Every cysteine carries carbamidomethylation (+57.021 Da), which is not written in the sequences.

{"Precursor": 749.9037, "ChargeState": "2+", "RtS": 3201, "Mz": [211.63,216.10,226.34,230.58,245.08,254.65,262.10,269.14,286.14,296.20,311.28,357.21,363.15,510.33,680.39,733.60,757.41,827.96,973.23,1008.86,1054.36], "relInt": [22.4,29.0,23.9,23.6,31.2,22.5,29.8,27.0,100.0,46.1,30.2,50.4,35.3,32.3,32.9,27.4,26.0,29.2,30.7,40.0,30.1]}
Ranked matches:
* LGDVPVVTLLETNE - 0.90
Modified residues: none; Molecular formula: C66H111N15O24; Theoretical neutral mass: 1497.7926 Da; Share of listed intensity explained: 43%; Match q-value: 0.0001; Species: Chaetomium thermophilum; Neutral mass: 1497.793 Da
Marked peaks: y2-NH3 245.08 | y2 262.10 | b3 286.14 | internal VPV 296.20 | y3 363.15 | internal PVVTL 510.33 | b7 680.39

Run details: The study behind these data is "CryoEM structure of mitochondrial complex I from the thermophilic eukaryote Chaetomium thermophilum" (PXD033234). In terms of species, the sample is from Thermochaetoides thermophila. Sample details: material: purified mitochondrial complex I. The protease used was trypsin. Instrument = Orbitrap Fusion Lumos; fragmentation = HCD.